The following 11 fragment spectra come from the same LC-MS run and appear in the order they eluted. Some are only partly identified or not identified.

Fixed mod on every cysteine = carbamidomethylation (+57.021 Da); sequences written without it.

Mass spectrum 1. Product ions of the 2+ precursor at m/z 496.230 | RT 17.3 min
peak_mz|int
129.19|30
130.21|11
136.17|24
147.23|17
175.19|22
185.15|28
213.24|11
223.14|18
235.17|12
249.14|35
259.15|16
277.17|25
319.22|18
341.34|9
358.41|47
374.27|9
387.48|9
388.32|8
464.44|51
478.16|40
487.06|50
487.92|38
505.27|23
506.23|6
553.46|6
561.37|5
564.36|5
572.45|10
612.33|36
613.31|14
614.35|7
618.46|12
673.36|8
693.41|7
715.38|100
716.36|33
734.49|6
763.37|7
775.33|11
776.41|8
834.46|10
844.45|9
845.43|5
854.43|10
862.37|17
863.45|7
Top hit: M[Oxidation]EPLADGSR (0.99)
Explained intensity: 47%
Fragment matches: y7 at 715.38 | p-H2O++ at 487.06 | y7++ at 358.41 | a2 at 249.14 | y7 iso1 at 716.36 | b2 at 277.17 | y5 at 505.27 | y1 at 175.19 | y3 at 319.22 | b2-H2O at 259.15 | y6 at 618.46 | y8 at 844.45 | b3 at 374.27 | b6 at 673.36 | y5 iso1 at 506.23 | y8 iso1 at 845.43

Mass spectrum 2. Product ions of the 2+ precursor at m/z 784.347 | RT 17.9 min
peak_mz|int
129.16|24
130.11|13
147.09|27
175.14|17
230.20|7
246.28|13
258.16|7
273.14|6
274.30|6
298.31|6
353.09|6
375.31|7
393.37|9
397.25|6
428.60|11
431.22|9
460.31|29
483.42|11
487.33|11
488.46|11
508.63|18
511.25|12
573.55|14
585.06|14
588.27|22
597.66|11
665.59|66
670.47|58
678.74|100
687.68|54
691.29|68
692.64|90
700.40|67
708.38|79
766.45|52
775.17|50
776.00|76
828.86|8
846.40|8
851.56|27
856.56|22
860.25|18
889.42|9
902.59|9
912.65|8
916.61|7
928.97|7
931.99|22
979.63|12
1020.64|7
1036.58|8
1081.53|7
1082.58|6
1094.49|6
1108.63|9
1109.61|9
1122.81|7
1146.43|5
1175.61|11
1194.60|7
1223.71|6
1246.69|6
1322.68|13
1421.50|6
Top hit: AGESDEKGDGNDFVK (0.99)
Explained intensity: 25%
Fragment matches: b7-NH3 at 700.40 | p-H2O++ at 775.17 | b5 at 460.31 | y8 at 851.56 | y1 at 147.09 | b2 at 129.16 | y4 at 508.63 | y2 at 246.28 | b13 at 1322.68 | y9 at 979.63 | b12 at 1175.61 | b9 at 889.42 | y3 at 393.37 | y10 at 1108.63 | a3 at 230.20 | b3 at 258.16 | y3-H2O at 375.31 | y11 at 1223.71

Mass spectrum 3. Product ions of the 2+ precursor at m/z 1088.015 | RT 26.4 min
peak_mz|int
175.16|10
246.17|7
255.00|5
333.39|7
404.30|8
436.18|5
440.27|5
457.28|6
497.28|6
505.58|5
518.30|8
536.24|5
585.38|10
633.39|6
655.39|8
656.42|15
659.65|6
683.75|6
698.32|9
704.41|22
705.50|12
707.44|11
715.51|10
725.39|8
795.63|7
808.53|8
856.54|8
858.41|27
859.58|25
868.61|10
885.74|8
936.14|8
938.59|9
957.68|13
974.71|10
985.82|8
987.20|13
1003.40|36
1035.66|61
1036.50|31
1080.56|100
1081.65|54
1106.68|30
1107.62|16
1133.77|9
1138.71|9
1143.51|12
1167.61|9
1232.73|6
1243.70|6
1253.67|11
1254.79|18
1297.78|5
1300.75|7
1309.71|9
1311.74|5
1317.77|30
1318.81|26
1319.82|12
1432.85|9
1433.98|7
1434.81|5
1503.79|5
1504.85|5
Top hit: IAQGSQSADPNPAM[Oxidation]ASQTASVK (0.90)
Explained intensity: 31%
Fragment matches: y13 at 1317.77 | y11 at 1106.68 | b9 at 858.41 | y13 iso1 at 1318.81 | y11 iso1 at 1107.62 | y20-H2O++ at 987.20 | b6 at 585.38 | a8 at 715.51 | y14 at 1432.85 | y9 or b10-NH3 at 938.59 | a12 at 1138.71 | y4 at 404.30 | b7-NH3 at 655.39 | b8-H2O at 725.39 | y14 iso1 at 1433.98 | y13-NH3 at 1300.75 | y2 at 246.17 | y3 at 333.39 | y13++ at 659.65 | y6 at 633.39 | b5 at 457.28 | y15 iso1 at 1504.85 | b5-NH3 at 440.27 | y5 at 505.58 | y15 at 1503.79

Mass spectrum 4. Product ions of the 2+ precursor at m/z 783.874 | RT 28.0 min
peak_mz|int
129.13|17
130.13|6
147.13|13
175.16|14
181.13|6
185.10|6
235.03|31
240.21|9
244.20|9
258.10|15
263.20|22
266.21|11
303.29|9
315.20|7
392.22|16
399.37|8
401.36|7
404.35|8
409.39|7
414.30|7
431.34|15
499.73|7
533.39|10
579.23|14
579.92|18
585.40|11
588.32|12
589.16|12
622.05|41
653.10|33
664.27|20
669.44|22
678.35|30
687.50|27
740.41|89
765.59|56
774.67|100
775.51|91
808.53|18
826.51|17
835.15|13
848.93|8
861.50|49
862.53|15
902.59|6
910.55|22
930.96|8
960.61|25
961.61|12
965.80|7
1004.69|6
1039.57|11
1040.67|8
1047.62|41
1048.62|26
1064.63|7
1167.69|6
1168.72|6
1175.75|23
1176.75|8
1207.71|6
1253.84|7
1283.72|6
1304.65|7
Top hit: DFEQSVEAQETRK (0.99)
Explained intensity: 44%
Fragment matches: p-H2O++ at 774.67 | y7 at 861.50 | y9 at 1047.62 | y11++ at 653.10 | a2 at 235.03 | a6 at 678.35 | y9 iso1 at 1048.62 | y8 at 960.61 | y10 at 1175.75 | b2 at 263.20 | y1-H2O at 129.13 | b3 at 392.22 | y7++ at 431.34 | y7 iso1 at 862.53 | a5 at 579.23 | y1 at 147.13 | y10++ at 588.32 | y8 iso1 at 961.61 | y4 at 533.39 | y2 at 303.29 | y3 at 404.35 | y10 iso1 at 1176.75 | y11 at 1304.65

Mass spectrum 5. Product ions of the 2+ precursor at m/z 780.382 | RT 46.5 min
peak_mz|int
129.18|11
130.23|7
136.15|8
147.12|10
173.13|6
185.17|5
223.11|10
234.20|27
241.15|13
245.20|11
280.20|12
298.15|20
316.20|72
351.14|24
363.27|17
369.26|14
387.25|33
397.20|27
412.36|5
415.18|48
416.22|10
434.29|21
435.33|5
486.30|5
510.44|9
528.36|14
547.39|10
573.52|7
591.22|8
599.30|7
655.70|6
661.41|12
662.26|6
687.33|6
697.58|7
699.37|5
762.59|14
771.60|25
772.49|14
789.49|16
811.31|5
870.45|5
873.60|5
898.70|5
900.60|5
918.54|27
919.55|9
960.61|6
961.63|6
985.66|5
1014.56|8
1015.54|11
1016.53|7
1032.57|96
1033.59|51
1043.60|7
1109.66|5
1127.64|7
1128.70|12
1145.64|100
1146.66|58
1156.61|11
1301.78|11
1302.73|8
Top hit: EDVALNEEGSIDIR (0.60); else EDAVLNEEGSIDIR (0.30)
The peaks leave doubt about the order of one residue pair.
Fragment matches (top candidate): y10 at 1145.64 | y9 at 1032.57 | a3 at 316.20 | y10 iso1 at 1146.66 | y9 iso1 at 1033.59 | b4 at 415.18 | a4 at 387.25 | b4-H2O at 397.20 | y8 at 918.54 | p-H2O++ at 771.60 | y7 at 789.49 | b5 at 528.36 | y10-NH3 at 1128.70 | b2 at 245.20 | y9-NH3 at 1015.54 | b4 iso1 at 416.22 | y8 iso1 at 919.55 | b5-H2O at 510.44 | y9-H2O at 1014.56 | y10-H2O at 1127.64 | y10++ at 573.52

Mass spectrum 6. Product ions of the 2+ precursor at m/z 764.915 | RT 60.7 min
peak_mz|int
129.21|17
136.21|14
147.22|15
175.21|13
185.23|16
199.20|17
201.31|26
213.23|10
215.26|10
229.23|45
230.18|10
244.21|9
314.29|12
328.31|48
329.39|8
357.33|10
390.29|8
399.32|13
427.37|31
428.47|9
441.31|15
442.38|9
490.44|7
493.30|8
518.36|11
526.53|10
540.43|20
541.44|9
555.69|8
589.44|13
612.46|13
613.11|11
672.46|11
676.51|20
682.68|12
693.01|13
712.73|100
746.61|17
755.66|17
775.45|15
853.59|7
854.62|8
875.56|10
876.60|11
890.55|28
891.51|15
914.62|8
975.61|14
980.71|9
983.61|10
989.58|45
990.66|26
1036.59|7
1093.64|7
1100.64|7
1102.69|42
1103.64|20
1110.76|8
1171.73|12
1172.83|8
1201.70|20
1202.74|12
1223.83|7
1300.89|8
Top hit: VEVVIVDVSAGADQK (0.98)
Explained intensity: 51%
Fragment matches: b3 at 328.31 | y10 at 989.58 | b2 at 229.23 | y11 at 1102.69 | b4 at 427.37 | y9 at 890.55 | a2 at 201.31 | y10 iso1 at 990.66 | y11 iso1 at 1103.64 | y12 at 1201.70 | b5 at 540.43 | y7 at 676.51 | y1-H2O at 129.21 | y9 iso1 at 891.51 | y1 at 147.22 | y8 at 775.45 | a4 at 399.32 | y6 at 589.44 | y12 iso1 at 1202.74 | y5 at 518.36 | b4 iso1 at 428.47 | b5 iso1 at 541.44 | y3 at 390.29 | y13 at 1300.89 | b8 at 853.59

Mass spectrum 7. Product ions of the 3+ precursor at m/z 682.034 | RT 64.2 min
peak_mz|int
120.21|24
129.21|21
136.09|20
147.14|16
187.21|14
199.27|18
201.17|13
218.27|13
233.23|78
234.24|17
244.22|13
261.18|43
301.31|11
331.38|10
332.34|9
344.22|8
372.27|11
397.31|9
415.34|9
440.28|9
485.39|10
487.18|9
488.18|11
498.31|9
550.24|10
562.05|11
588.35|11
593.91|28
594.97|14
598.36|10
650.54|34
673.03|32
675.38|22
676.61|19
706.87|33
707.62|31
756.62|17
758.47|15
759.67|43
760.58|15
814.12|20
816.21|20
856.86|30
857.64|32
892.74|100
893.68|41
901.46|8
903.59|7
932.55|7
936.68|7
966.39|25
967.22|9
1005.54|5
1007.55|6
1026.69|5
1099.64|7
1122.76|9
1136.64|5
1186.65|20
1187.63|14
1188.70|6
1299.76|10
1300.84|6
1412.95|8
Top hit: LFASNVLISGM[Oxidation]HGLGAEIAK (0.99)
Explained intensity: 53%
Fragment matches: y18++ at 892.74 | a2 at 233.23 | b2 at 261.18 | y13++ at 650.54 | y14++ at 706.87 | b17++ at 857.64 | y17++ at 856.86 | y12++ at 593.91 | y19++ at 966.39 | imm F at 120.21 | y1-H2O at 129.21 | y12 at 1186.65 | y15++ at 756.62 | y1 at 147.14 | y8 at 758.47 | y12 iso1 at 1187.63 | y2-NH3 at 201.17 | y2 at 218.27 | y6 at 588.35 | y13 at 1299.76 | y11++ at 550.24 | y3 at 331.38 | y14 at 1412.95 | y11 at 1099.64 | y13 iso1 at 1300.84

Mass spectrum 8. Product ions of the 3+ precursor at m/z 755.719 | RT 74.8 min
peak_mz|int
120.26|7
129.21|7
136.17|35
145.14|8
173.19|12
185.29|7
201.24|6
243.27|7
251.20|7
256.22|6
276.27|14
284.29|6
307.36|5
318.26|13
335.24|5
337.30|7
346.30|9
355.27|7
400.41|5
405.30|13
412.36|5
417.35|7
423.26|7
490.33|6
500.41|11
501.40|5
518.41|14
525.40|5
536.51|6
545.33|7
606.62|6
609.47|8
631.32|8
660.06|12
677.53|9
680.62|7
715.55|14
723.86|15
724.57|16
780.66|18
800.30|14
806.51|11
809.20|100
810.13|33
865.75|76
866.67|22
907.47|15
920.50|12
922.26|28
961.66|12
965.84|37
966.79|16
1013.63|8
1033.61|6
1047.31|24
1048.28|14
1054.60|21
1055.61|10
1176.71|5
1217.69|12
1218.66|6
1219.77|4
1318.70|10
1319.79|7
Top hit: ATYSLLGLQTYFTSGEKETR (0.99)
Explained intensity: 61%
Fragment matches: y14++ at 809.20 | y15++ at 865.75 | y17++ at 965.84 | imm Y at 136.17 | y16++ or b17-H2O++ at 922.26 | y18++ at 1047.31 | y9 at 1054.60 | y13++ at 780.66 | y8 at 907.47 | y12++ at 723.86 | b5-H2O at 518.41 | y2 at 276.27 | b3-H2O at 318.26 | y3 at 405.30 | b2 at 173.19 | y11++ at 660.06 | y10 at 1217.69 | y7 at 806.51 | y11 at 1318.70 | y9 iso1 at 1055.61 | y10++ at 609.47 | a2 at 145.14 | y11 iso1 at 1319.79 | b4 at 423.26 | imm F at 120.26 | y10 iso1 at 1218.66 | b11++ at 606.62

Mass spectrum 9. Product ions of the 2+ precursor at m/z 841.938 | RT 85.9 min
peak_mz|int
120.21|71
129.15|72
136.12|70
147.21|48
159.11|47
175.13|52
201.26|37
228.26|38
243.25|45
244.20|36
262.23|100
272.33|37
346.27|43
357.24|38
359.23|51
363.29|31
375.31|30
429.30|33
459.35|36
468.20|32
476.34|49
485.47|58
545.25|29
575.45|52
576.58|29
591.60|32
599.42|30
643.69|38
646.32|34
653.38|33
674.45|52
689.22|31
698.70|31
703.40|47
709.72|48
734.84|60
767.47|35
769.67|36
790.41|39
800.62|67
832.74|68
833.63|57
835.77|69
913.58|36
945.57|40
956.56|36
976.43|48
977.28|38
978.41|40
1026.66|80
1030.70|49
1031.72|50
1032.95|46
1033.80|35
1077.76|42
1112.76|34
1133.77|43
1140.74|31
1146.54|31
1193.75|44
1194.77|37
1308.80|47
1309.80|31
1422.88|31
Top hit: FNLDYDQIVVLDTK (0.99)
Explained intensity: 30%
Fragment matches: b2 at 262.23 | y1-H2O at 129.15 | imm Y at 136.12 | p-H2O++ at 832.74 | y6 at 674.45 | y5 at 575.45 | y4 at 476.34 | y9 at 1030.70 | y1 at 147.21 | y11 at 1308.80 | y10 at 1193.75 | b3-H2O at 357.24 | y10 iso1 at 1194.77 | b5 at 653.38 | y3 at 363.29 | y11 iso1 at 1309.80 | b3 at 375.31

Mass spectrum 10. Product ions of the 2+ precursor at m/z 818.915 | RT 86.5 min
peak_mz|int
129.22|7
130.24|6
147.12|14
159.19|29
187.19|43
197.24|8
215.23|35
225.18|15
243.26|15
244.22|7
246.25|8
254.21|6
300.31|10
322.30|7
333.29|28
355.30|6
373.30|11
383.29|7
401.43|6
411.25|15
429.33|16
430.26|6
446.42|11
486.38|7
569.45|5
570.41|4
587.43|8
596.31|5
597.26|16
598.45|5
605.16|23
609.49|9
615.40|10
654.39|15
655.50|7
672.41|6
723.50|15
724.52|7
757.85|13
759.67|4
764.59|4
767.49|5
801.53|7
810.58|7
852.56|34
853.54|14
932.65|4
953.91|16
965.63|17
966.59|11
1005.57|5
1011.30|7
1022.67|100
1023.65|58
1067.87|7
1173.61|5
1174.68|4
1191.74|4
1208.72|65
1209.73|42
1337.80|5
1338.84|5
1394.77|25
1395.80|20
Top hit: ELGEWGLENYLSVK (0.99)
Explained intensity: 79%
Fragment matches: y9 at 1022.67 | y10 at 1208.72 | y9 iso1 at 1023.65 | y10 iso1 at 1209.73 | a2 at 215.23 | y7 at 852.56 | imm W at 159.19 | y3 at 333.29 | y12 at 1394.77 | y10++ at 605.16 | y12 iso1 at 1395.80 | y8 at 965.63 | b4 at 429.33 | b5-H2O at 597.26 | y6 at 723.50 | b4-H2O at 411.25 | b2 at 243.26 | b2-H2O at 225.18 | b6-H2O at 654.39 | y1 at 147.12 | y7 iso1 at 853.54 | y4 at 446.42 | y8 iso1 at 966.59 | b3 at 300.31 | b5 at 615.40 | y5 at 609.49 | y2 at 246.25 | a5 at 587.43 | y6 iso1 at 724.52 | b6-H2O iso1 at 655.50 | y1-H2O at 129.22 | b6 at 672.41 | b4 iso1 at 430.26 | a4 at 401.43 | b7-H2O at 767.49 | y9-NH3 at 1005.57 | b10-H2O at 1173.61 | b5-H2O iso1 at 598.45 | y11 at 1337.80 | y11 iso1 at 1338.84

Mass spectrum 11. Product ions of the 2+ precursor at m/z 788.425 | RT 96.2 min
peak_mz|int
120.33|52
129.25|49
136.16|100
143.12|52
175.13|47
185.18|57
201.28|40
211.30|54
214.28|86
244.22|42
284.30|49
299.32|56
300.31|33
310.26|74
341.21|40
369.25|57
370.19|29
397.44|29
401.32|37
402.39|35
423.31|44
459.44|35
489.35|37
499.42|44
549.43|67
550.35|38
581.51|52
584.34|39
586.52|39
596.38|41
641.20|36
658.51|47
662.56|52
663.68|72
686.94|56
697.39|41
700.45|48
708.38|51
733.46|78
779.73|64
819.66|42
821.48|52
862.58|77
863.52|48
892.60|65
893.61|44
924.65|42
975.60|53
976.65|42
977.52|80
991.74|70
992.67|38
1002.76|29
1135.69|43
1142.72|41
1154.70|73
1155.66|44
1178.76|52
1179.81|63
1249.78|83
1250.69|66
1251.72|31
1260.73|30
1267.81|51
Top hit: AAAINCIEALFNLR (0.90)
Explained intensity: 31%
Fragment matches: b3 at 214.28 | y10 at 1249.78 | y6 at 733.46 | y7 at 862.58 | y4 at 549.43 | y10 iso1 at 1250.69 | p-H2O++ at 779.73 | y8 at 975.60 | b2 at 143.12 | imm F at 120.33 | y5 at 662.56 | y7 iso1 at 863.52 | y1 at 175.13 | b5-H2O at 423.31 | y9 at 1135.69 | y8 iso1 at 976.65 | b6-NH3 at 584.34 | a12 at 1260.73

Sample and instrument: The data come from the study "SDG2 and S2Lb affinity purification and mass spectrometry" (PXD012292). The sample comes from Arabidopsis thaliana. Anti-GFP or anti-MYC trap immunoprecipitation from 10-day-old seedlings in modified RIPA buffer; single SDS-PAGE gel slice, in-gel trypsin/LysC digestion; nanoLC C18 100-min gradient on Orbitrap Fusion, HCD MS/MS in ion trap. Sample details: material: seedlings; time: 10 days old. Protein digestion was performed with trypsin. For these measurements the instrument was Orbitrap Fusion. MS2 resolution: low (0.5 m/z tolerance).